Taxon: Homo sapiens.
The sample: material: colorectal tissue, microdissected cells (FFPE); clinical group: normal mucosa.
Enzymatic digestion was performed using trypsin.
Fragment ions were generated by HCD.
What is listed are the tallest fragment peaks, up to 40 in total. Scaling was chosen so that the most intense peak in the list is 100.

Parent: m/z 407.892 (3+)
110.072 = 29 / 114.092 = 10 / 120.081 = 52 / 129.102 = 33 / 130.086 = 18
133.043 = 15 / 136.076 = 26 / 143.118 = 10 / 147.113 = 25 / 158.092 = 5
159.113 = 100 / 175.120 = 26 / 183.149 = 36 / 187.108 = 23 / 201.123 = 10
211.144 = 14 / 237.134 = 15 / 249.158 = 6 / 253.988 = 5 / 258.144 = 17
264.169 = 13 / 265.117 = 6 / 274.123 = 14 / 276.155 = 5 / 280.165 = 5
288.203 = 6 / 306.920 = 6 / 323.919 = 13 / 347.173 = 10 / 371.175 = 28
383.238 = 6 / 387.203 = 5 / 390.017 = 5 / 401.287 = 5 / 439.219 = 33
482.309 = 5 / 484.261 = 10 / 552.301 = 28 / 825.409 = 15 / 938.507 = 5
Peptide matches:
1. SVPLC[+57.0215]ILYEK	99%
PTMs: carbamidomethylation on C5 | Source protein: Protein-glutamine gamma-glutamyltransferase 2 (TGM2, P21980) | Organism: Homo sapiens | Stretches of unproven order: S1-V2, C5-I6
Explained peaks: y(1) at 147.113, y(2) at 276.155, y(3) at 439.219, y(4) at 552.301, y(6) at 825.409, y(7) at 938.507, b(2) at 187.108, y(1)-H2O at 129.102, y(1)-NH3 at 130.086, y(2)-H2O at 258.144, a(2) at 159.113, int. PL-CO at 183.149, int. PL at 211.144, int. LC[+57.0215] at 274.123, int. PLC[+57.0215] at 371.175, int. LC[+57.0215]I at 387.203, int. PLC[+57.0215]I at 484.261, imm C(cam) at 133.043, imm Y at 136.076